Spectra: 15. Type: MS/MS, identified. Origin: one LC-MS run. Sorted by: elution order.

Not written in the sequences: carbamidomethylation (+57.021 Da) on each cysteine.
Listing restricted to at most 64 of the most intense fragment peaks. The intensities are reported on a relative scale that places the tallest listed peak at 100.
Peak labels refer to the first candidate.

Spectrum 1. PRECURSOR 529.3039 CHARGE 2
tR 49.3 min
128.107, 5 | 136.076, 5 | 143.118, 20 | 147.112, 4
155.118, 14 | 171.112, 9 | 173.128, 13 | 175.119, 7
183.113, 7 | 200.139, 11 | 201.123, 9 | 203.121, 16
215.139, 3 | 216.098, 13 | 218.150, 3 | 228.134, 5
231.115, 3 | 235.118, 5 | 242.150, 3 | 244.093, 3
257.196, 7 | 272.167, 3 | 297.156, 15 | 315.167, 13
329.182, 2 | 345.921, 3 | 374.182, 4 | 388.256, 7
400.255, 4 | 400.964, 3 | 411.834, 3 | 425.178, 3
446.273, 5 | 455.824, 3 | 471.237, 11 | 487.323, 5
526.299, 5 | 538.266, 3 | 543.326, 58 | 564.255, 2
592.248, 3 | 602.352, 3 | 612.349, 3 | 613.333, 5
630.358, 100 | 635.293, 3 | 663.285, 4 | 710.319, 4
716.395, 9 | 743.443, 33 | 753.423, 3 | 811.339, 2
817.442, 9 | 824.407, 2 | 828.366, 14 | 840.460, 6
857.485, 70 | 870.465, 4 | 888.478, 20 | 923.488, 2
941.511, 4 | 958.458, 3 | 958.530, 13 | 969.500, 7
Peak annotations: 175.119 [y1 +R]; 446.273 [y4 +GLT]; 543.326 [y5 +P]; 272.167 [y5 2+]; 630.358 [y6 +S]; 743.443 [y7 +I]; 857.485 [y8 +N]; 958.530 [y9 +T]; 201.123 [b2 +VT]; 315.167 [b3 +N]; 526.299 [y5-NH3]; 612.349 [y6-H2O]; 613.333 [y6-NH3]; 840.460 [y8-NH3]; 941.511 [y9-NH3]; 183.113 [b2-H2O]; 297.156 [b3-H2O]; 173.128 [a2]; 143.118 [int. GL-CO]; 171.112 [int. GL]; 200.139 [int. NI-CO]; 215.139 [int. LT]; 216.098 [int. TN]; 228.134 [int. NI]; 329.182 [int. TNI]
Ranked matches:
1. VTNISPGLTR | 99%
Mods: none

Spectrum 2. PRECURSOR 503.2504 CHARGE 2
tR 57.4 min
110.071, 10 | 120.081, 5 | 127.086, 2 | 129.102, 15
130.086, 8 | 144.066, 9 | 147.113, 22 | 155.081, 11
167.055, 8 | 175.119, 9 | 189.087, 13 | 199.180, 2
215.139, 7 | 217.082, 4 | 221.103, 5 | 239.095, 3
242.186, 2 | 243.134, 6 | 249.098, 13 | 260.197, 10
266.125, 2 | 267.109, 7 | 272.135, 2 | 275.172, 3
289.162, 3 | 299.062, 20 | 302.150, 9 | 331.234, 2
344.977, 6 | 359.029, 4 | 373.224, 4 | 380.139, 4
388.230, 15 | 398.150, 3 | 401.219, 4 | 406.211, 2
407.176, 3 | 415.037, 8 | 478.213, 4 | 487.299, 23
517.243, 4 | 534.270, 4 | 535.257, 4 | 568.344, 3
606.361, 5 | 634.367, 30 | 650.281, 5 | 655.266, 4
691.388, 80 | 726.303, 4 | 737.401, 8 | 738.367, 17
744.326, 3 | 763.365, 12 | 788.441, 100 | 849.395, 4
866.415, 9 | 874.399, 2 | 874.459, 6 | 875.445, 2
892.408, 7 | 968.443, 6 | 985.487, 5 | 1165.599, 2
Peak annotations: 147.113 [y1 +K]; 275.172 [y3 +GA]; 406.211 [y4 +M]; 535.257 [y5 +E]; 650.281 [y6 +D]; 763.365 [y7 +L]; 892.408 [y8 +E]; 243.134 [b2 +IE]; 129.102 [y1-H2O]; 130.086 [y1-NH3]; 517.243 [y5-H2O]; 874.399 [y8-H2O]; 215.139 [a2]
Ranked matches:
1. IELDEMGAK | 90%
Mods: none
Probably mixed in: DTPGFVVNR (2+, m/z 502.76): 175.119 [y1]; 217.082 [b2]; 289.162 [y2]; 388.230 [y3]; 487.299 [y4]; 634.367 [y5]; 691.388 [y6]; 788.441 [y7]

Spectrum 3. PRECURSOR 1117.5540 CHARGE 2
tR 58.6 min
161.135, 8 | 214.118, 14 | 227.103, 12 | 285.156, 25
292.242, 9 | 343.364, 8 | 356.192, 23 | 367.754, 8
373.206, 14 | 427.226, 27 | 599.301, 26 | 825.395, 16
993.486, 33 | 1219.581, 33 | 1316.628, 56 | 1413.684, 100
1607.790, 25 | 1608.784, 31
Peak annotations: 373.206 [y3 +PEK]; 599.301 [y5 +PE]; 825.395 [y7 +PE]; 993.486 [y9 +PA]; 1219.581 [y11 +PE]; 1316.628 [y12 +P]; 1413.684 [y13 +P]; 1607.790 [y15 +PP]; 214.118 [b3 +AAA]; 285.156 [b4 +A]; 356.192 [b5 +A]; 427.226 [b6 +A]; 227.103 [int. EP]; 1608.784 [y15 isotope]
Ranked matches:
1. AAAAAAAEPPPPPEPAPEPEPEK | 99%
Mods: none

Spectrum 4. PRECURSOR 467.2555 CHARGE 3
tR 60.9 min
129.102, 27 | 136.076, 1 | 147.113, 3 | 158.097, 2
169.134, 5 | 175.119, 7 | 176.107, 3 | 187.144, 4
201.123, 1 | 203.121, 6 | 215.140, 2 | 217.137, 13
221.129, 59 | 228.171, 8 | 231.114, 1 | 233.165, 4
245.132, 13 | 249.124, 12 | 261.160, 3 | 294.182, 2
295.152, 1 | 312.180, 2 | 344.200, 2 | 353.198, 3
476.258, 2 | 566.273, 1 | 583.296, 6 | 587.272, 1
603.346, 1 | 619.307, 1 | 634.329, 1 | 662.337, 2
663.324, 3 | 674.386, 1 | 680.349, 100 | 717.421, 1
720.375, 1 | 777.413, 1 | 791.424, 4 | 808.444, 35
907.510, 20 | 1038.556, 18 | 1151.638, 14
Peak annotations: 175.119 [y1 +R]; 312.180 [y2 +H]; 583.296 [y5 +DGV]; 680.349 [y6 +P]; 808.444 [y7 +K]; 907.510 [y8 +V]; 1038.556 [y9 +M]; 1151.638 [y10 +I]; 249.124 [b2 +TF]; 295.152 [y2-NH3]; 566.273 [y5-NH3]; 662.337 [y6-H2O]; 663.324 [y6-NH3]; 791.424 [y7-NH3]; 231.114 [b2-H2O]; 344.200 [b3-H2O]; 221.129 [a2]; 217.137 [int. IM-CO]; 228.171 [int. VK]; 233.165 [int. FI-CO]; 245.132 [int. IM]; 261.160 [int. FI]
Ranked matches:
1. TFIMVKPDGVHR | 99%
Mods: none

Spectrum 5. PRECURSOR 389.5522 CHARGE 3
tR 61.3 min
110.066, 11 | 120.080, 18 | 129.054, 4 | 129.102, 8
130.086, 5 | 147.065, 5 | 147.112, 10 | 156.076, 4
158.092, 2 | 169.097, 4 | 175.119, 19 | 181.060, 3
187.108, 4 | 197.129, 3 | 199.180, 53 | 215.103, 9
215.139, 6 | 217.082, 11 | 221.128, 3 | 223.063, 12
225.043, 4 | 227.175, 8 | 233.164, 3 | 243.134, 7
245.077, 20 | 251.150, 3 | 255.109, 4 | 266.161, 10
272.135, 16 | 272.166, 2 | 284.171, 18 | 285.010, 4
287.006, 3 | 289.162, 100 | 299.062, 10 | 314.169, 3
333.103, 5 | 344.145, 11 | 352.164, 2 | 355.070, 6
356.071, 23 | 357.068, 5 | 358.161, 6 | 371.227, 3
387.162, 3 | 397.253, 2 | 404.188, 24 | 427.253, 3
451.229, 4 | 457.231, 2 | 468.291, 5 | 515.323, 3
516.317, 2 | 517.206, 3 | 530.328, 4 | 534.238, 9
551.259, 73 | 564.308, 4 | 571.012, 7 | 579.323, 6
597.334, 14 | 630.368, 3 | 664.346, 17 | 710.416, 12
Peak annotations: 147.112 [y1 +K]; 284.171 [y2 +H]; 397.253 [y3 +I]; 468.291 [y4 +A]; 597.334 [y5 +E]; 710.416 [y6 +I]; 215.103 [b2 +VD]; 344.145 [b3 +E]; 457.231 [b4 +L]; 129.102 [y1-H2O]; 130.086 [y1-NH3]; 266.161 [y2-H2O]; 579.323 [y5-H2O]; 187.108 [a2]
Ranked matches:
1. VDELIEAIHK | 90%
Mods: none

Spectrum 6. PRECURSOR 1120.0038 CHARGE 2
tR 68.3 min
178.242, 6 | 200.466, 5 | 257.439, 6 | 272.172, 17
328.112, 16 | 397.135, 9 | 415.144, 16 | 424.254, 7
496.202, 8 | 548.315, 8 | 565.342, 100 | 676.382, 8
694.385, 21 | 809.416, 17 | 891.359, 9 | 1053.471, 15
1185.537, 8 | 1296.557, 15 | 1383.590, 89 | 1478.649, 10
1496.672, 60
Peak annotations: 272.172 [y2 +PR]; 565.342 [y5 +PPV]; 694.385 [y6 +E]; 809.416 [y7 +D]; 1053.471 [y9 +ED]; 1296.557 [y11 +NE]; 1383.590 [y12 +S]; 1496.672 [y13 +I]; 548.315 [y5-NH3]; 676.382 [y6-H2O]; 1478.649 [y13-H2O]; 328.112 [int. PDD]; 415.144 [int. SPDD]
Ranked matches:
1. AASPDDSVISNEEDDEPPVPR | 90%
Mods: none

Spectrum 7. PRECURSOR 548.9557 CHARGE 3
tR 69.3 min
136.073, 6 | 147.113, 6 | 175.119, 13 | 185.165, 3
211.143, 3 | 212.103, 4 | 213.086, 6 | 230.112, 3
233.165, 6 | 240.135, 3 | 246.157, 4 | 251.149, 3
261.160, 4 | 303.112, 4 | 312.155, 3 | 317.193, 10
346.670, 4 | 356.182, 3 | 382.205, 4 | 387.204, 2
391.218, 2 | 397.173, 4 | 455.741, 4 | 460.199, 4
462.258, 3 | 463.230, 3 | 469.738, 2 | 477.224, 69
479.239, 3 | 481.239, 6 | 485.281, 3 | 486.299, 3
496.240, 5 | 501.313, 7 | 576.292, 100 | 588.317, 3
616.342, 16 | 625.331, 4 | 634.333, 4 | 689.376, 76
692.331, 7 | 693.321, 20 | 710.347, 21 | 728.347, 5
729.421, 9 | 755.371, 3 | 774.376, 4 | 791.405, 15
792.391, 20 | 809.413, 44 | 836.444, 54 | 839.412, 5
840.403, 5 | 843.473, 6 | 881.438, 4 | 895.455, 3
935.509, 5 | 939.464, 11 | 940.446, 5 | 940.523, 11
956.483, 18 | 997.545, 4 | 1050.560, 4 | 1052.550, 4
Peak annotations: 175.119 [y1 +R]; 246.157 [y2 +A]; 317.193 [y3 +A]; 477.224 [y4 +C]; 576.292 [y5 +V]; 689.376 [y6 +L]; 836.444 [y7 +F]; 935.509 [y8 +V]; 710.347 [b7]; 809.413 [b8 +V]; 956.483 [b9 +F]; 460.199 [y4-NH3]; 481.239 [b5-NH3]; 692.331 [b7-H2O]; 693.321 [b7-NH3]; 346.670 [b7-H2O 2+]; 791.405 [b8-H2O]; 792.391 [b8-NH3]; 939.464 [b9-NH3]; 469.738 [b9-H2O 2+]; 1052.550 [b10-NH3]; 213.086 [int. PD]; 233.165 [int. FL-CO]; 261.160 [int. FL]; 303.112 [int. CAA]; 312.155 [int. PDV]; 397.173 [int. PSPD]; 496.240 [int. PSPDV]
Ranked matches:
1. QGKPSPDVFLVCAAR | 99%
Mods: only the fixed ones

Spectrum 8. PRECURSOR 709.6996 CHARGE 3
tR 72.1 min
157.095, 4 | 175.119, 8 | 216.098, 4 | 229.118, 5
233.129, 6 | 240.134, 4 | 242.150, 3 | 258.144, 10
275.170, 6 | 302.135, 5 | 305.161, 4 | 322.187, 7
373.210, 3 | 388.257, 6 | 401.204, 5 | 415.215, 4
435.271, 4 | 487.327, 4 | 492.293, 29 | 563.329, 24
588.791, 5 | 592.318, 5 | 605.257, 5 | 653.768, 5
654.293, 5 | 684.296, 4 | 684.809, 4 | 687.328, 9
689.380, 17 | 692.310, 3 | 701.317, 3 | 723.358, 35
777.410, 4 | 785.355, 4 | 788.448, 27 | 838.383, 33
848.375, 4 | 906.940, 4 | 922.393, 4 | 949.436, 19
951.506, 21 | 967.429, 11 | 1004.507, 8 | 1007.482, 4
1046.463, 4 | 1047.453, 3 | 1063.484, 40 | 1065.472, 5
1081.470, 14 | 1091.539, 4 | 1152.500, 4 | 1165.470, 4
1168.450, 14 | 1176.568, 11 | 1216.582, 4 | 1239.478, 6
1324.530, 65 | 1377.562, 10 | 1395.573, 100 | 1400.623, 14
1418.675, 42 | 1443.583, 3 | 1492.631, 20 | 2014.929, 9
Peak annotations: 275.170 [y2 +QK]; 388.257 [y3 +I]; 487.327 [y4 +V]; 689.380 [y6 +SD]; 788.448 [y7 +V]; 951.506 [y8 +Y]; 592.318 [b6]; 777.410 [b8 +AN]; 949.436 [b10 +GD]; 1063.484 [b11 +N]; 1176.568 [b12 +L]; 588.791 [b12 2+]; 258.144 [y2-NH3]; 1046.463 [b11-NH3]; 302.135 [int. VSD]; 401.204 [int. VSDV]; 415.215 [int. SDVI]
Ranked matches:
1. ANLHGVANGDNLYVSDVIQK | 99%
Mods: none
Probably mixed in: GVTVCHMHTEGDAPYTNEDCAGIFR (4+, m/z 710.06): 157.095 [b2]; 175.119 [y1]; 322.187 [y2]; 435.271 [y3]; 492.293 [y4]; 563.329 [y5]; 723.358 [y6]; 838.383 [y7]; 922.393 [b8]; 967.429 [y8]; 1081.470 [y9]; 1324.530 [b12]; 1395.573 [b13]; 1492.631 [b14]

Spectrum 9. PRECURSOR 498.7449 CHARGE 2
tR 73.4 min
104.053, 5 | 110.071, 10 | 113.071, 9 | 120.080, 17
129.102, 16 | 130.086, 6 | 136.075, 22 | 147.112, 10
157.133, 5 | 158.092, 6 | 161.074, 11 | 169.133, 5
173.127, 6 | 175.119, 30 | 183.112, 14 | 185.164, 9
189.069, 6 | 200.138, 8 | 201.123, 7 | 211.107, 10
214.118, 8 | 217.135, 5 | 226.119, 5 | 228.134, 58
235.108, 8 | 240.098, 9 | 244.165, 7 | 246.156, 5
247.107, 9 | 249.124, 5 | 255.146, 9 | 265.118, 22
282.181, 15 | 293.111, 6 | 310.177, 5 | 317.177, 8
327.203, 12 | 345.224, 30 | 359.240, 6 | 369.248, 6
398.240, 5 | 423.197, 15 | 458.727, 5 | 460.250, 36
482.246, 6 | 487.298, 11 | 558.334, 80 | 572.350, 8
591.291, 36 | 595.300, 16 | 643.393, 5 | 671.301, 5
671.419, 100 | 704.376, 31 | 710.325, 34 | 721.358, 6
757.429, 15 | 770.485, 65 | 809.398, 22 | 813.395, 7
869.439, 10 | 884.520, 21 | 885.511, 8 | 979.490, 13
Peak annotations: 175.119 [y1 +R]; 345.224 [y3 +LG]; 460.250 [y4 +D]; 591.291 [y5 +M]; 704.376 [y6 +L]; 293.111 [b2 +EY]; 158.092 [y1-NH3]; 265.118 [a2]; 104.053 [immonium M]; 136.075 [immonium Y]
Ranked matches:
1. EYLMDLGR | 99%
Mods: none
Probably mixed in: LNVLANVVR (2+, m/z 499.31): 228.134 [b2]; 327.203 [b3]; 487.298 [y4]; 558.334 [y5]; 671.419 [y6]; 770.485 [y7]

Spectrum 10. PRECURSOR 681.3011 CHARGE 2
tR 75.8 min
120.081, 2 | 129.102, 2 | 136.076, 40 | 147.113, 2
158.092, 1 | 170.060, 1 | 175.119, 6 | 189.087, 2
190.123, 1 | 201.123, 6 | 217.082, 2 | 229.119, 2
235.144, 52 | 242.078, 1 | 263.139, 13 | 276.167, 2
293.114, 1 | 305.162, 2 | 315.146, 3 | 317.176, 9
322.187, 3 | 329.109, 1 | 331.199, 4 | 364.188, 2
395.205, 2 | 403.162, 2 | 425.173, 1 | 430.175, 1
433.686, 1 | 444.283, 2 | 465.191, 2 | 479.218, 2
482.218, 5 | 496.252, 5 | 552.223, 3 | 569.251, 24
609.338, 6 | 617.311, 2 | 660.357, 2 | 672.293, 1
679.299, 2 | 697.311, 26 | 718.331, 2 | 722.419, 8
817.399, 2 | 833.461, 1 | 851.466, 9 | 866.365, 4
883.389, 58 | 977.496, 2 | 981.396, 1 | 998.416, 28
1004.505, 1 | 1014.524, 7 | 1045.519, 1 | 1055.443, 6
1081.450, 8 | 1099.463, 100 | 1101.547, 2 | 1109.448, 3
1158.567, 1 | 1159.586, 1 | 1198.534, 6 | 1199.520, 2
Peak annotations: 175.119 [y1 +R]; 322.187 [y2 +F]; 482.218 [y3 +C]; 569.251 [y4 +S]; 697.311 [y5 +Q]; 883.389 [y6 +W]; 998.416 [y7 +D]; 1099.463 [y8 +T]; 1198.534 [y9 +V]; 263.139 [b2 +YV]; 364.188 [b3 +T]; 479.218 [b4 +D]; 158.092 [y1-NH3]; 305.162 [y2-NH3]; 465.191 [y3-NH3]; 552.223 [y4-NH3]; 679.299 [y5-H2O]; 866.365 [y6-NH3]; 433.686 [y6-NH3 2+]; 981.396 [y7-NH3]; 1081.450 [y8-H2O]; 235.144 [a2]; 672.293 [parent-H2O 2+]; 189.087 [int. TD-CO]; 201.123 [int. VT]; 217.082 [int. TD]; 315.146 [int. WQ]; 403.162 [int. TDW]; 430.175 [int. DWQ]; 120.081 [immonium F]; 136.076 [immonium Y]
Ranked matches:
1. YVTDWQSCFR | 99%
Mods: only the fixed ones

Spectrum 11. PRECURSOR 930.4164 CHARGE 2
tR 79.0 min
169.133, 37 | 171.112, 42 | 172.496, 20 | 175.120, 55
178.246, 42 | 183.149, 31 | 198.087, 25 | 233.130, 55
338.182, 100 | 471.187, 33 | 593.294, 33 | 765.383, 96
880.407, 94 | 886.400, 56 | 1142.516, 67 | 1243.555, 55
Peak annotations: 175.120 [y1 +R]; 338.182 [y2 +Y]; 765.383 [y6]; 880.407 [y7 +D]; 1142.516 [y9 +FD]; 1243.555 [y10 +T]; 233.130 [a2]
Ranked matches:
1. M(+15.99)INQNTFDDIAQDYR | 90%
Mods: oxidation on M1

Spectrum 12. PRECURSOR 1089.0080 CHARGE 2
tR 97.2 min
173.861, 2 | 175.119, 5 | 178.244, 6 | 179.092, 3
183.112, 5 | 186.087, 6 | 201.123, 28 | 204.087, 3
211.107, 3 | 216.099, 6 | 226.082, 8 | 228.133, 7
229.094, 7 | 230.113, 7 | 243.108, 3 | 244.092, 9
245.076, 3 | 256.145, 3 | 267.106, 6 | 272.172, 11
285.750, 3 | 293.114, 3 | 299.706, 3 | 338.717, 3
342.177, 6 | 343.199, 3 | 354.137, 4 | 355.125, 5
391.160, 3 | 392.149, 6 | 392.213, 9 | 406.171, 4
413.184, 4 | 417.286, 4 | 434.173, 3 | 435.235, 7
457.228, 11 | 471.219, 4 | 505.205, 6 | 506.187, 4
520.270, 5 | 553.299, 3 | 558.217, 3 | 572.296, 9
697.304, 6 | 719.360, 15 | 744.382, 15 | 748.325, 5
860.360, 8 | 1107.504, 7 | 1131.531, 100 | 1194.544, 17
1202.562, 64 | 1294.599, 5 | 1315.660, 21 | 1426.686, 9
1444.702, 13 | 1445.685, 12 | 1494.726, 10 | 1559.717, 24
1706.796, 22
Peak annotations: 175.119 [y1 +R]; 272.172 [y2 +P]; 435.235 [y3 +Y]; 572.296 [y4 +H]; 719.360 [y5 +F]; 1131.531 [y8 +PWE]; 1202.562 [y9 +A]; 1315.660 [y10 +I]; 1444.702 [y11 +E]; 1559.717 [y12 +D]; 1706.796 [y13 +F]; 228.133 [b2 +IN]; 342.177 [b3 +N]; 471.219 [b4 +E]; 1426.686 [y11-H2O]; 211.107 [b2-NH3]; 216.099 [int. NE-CO]; 226.082 [int. NE-H2O]; 229.094 [int. NN]; 244.092 [int. NE]; 245.076 [int. DE]; 391.160 [int. NEF]; 413.184 [int. PWE]; 505.205 [int. NNEF]; 506.187 [int. NEFD]; 697.304 [int. PWEFH]
Ranked matches:
1. INNEFDEIAPWEFHYPR | 99%
Mods: none

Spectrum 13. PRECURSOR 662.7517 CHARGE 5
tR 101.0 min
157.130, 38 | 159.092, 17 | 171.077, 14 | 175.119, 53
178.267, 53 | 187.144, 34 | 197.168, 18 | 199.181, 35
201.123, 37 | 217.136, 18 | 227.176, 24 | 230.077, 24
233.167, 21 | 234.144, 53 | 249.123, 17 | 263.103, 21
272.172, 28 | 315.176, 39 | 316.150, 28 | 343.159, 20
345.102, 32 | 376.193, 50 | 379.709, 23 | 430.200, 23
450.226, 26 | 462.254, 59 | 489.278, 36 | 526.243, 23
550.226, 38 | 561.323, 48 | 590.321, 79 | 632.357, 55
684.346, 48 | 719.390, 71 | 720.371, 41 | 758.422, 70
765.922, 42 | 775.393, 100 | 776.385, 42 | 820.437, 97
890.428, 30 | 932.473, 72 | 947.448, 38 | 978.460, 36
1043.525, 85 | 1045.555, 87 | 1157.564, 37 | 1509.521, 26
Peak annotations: 175.119 [y1 +R]; 376.193 [y3 +NS]; 489.278 [y4 +L]; 590.321 [y5 +T]; 758.422 [y7 +PA]; 379.709 [y7 2+]; 932.473 [y9 +SS]; 1045.555 [y10 +L]; 765.922 [y14 2+]; 227.176 [b2 +II]; 776.385 [b14 2+]; 890.428 [b16 2+ +DI]; 947.448 [b17-NH3 2+]; 199.181 [a2]; 343.159 [int. LDN]; 345.102 [int. DND]
Ranked matches:
1. IITHPNFNGNTLDNDIMLIKLSSPATLNSR | 90%
Mods: none
Probably mixed in: ISDVQEFDSFTSAVIDSK (3+, m/z 663.32): 201.123 [b2]; 234.144 [y2]; 316.150 [b3]; 462.254 [y4]; 561.323 [y5]; 632.357 [y6]; 719.390 [y7]; 820.437 [y8]

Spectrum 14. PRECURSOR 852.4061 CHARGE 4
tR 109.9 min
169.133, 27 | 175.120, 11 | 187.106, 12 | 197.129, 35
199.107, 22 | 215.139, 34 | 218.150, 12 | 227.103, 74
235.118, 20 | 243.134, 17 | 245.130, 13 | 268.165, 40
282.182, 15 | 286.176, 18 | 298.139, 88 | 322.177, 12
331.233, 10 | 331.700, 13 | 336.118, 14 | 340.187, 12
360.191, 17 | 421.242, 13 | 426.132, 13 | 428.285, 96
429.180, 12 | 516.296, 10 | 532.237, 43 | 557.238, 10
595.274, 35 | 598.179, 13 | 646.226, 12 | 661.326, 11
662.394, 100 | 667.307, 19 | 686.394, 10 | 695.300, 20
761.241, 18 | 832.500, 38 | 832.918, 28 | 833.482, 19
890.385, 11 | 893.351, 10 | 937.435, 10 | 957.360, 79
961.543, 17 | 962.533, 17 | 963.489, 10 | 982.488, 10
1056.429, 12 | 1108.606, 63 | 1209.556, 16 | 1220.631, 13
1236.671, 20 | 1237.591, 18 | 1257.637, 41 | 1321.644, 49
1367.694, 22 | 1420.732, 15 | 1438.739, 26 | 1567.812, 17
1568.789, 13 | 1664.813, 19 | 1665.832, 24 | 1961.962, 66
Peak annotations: 218.150 [y2 +AK]; 331.233 [y3 +L]; 428.285 [y4 +P]; 662.394 [y6 +PH]; 331.700 [y6 2+]; 832.500 [y8 +GL]; 961.543 [y9 +E]; 1108.606 [y10 +F]; 1236.671 [y11 +Q]; 1367.694 [y12 +M]; 1438.739 [y13 +A]; 1567.812 [y14 +E]; 1664.813 [y15 +P]; 832.918 [y15 2+]; 1961.962 [y18 +PEA]; 243.134 [b2 +EL]; 340.187 [b3 +P]; 937.435 [b8]; 1420.732 [y13-H2O]; 322.177 [b3-H2O]; 421.242 [b4-H2O]; 215.139 [a2]; 169.133 [int. PV-CO]; 197.129 [int. PV]; 199.107 [int. PE-CO]; 227.103 [int. PE]; 235.118 [int. PH]; 245.130 [int. FP]; 268.165 [int. GLP]; 282.182 [int. PLA]; 298.139 [int. PEA]; 336.118 [int. YGD]; 360.191 [int. PVY]; 426.132 [int. DYM(+15.99)]; 429.180 [int. PEAM]; 532.237 [int. PVYGD]; 557.238 [int. PEAMQ]; 595.274 [int. PEAPEA]; 695.300 [int. PVYGDY]
Ranked matches:
1. ELPVYGDYM(+15.99)DVFPEAPEAMQFEGLPHPLAK | 99%
Mods: oxidation on M9

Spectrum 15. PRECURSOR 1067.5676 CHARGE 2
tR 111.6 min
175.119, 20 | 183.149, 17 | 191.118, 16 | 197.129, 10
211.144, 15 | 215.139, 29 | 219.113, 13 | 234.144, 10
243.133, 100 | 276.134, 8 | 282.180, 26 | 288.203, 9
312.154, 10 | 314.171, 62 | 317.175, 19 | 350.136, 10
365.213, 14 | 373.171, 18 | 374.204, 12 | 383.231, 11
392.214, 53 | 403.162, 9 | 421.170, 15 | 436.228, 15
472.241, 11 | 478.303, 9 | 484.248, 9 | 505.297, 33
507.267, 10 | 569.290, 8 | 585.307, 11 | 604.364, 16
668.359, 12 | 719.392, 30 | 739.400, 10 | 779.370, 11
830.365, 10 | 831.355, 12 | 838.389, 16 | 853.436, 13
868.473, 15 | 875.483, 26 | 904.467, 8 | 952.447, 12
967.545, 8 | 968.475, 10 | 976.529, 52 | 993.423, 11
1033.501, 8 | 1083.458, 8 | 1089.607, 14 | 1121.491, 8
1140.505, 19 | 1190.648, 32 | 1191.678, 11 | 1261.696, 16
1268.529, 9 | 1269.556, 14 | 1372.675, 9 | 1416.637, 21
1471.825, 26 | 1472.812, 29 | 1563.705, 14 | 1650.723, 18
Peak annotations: 234.144 [y2 +SK]; 392.214 [y4 +GT]; 505.297 [y5 +I]; 604.364 [y6 +V]; 719.392 [y7 +D]; 875.483 [y9 +GV]; 976.529 [y10 +T]; 1089.607 [y11 +I]; 1261.696 [y13 +AT]; 1471.825 [y15 +PL]; 243.133 [b2 +IE]; 314.171 [b3 +A]; 374.204 [y4-H2O]; 215.139 [a2]; 183.149 [int. PL-CO]; 191.118 [int. AF-CO]; 211.144 [int. PL]; 219.113 [int. AF]; 282.180 [int. PLA]; 350.136 [int. FSD]; 373.171 [int. TGVD]; 383.231 [int. PLAT]; 421.170 [int. AFSD]
Ranked matches:
1. IEAFSDPLATITGVDVIGTSK | 99%
Mods: none

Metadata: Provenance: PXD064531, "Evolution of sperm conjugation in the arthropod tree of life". Sample conditions: organism: Cuerna striata; material: spermatostyles (pooled from several males); extract: SDS-PAGE gel slice, in-gel tryptic digest; fraction: gel slice 3. The enzyme used for digestion was trypsin. Note that the instrument was Orbitrap Fusion Lumos.